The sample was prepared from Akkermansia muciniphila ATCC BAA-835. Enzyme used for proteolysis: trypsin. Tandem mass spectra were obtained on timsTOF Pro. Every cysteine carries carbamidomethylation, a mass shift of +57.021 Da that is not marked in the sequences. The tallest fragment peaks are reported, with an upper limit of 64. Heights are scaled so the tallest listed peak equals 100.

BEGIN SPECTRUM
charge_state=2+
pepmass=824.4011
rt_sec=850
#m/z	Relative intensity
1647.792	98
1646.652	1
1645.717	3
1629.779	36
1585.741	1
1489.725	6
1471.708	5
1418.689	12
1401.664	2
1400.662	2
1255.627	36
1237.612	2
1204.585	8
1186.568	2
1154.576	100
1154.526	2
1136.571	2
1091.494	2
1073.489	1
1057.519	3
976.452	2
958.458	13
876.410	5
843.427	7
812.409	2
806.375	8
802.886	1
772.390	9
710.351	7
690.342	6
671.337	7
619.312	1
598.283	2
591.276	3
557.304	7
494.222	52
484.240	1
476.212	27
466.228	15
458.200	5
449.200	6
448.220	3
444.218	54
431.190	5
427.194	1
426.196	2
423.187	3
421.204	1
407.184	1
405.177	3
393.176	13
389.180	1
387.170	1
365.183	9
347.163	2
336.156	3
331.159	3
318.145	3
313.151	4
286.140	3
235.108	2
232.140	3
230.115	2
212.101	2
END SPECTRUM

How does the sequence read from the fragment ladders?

The precursor at m/z 824.4011 with charge 2+ has a neutral mass of 1646.788 Da.

y ladder as read from the C-terminus, with water plus a proton (19.018) as the base:
y2 232.140: +213.122 = possibly G + R, or N + V (order not shown)
y3 347.163: +115.023 = D
y4 444.218: +97.055 = P
y5 557.304: +113.086 = L/I
y6 671.337: +114.033 = N
y7 772.390: +101.053 = T
y8 843.427: +71.037 = A
y9 958.458: +115.031 = D
y10 1057.519: +99.061 = V
y11 1154.576: +97.057 = P
y12 1255.627: +101.051 = T
y13 1418.689: +163.062 = Y
y14 1489.725: +71.036 = A
Intact peptide (MH+) less the final y ion: 158.07 = possibly A + S, or G + T (order not shown)

Reading from the N-terminal end, the b series starts at a proton (1.007):
b? 230.115: +229.108 = possibly Q + T (order not shown)
b? 393.176: +163.061 = Y
b? 494.222: +101.046 = T
b? 591.276: +97.054 = P
b? 690.342: +99.066 = V
b? 876.410: +186.068 = possibly W, or A + D, or E + G (order not shown)
b? 1091.494: +215.084 = possibly N + T, or Q + S (order not shown)
b? 1204.585: +113.091 = L/I

Putting the steps together: <158.07>AYTPVDATNLPD<213.122>. This is not a full sequence. L stands for leucine or isoleucine, which have the same mass.

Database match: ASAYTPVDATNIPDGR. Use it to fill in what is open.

AS accounts for the 158.07 gap (calc. 158.069).
GR accounts for the 213.122 gap (calc. 213.123).
Calculated mass 1646.790 Da; observed 1646.788 Da.

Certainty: 99%
Peaks accounted for:
ion	m/z
b3-H2O	212.10
b3	230.12
y2	232.14
int. AY	235.11
int. VDA	286.14
int. AYT-H2O	318.15
int. AYT	336.16
y3	347.16
a4	365.18
b4	393.18
int. SAYT	423.19
y4-NH3	427.19
y4	444.22
a5	466.23
b5-H2O	476.21
int. PVDAT	484.24
b5	494.22
y5	557.30
b6	591.28
int. PVDATN	598.28
y12-H2O++	619.31
y6	671.34
b7	690.34
y7	772.39
y8	843.43
b9	876.41
y9	958.46
y10	1057.52
b11-H2O	1073.49
b11	1091.49
y11-H2O	1136.57
y11	1154.58
b12-H2O	1186.57
b12	1204.59
y12-H2O	1237.61
y12	1255.63
y13-H2O	1400.66
y13-NH3	1401.66
y13	1418.69
y14-H2O	1471.71
y14	1489.73
precursor	1647.79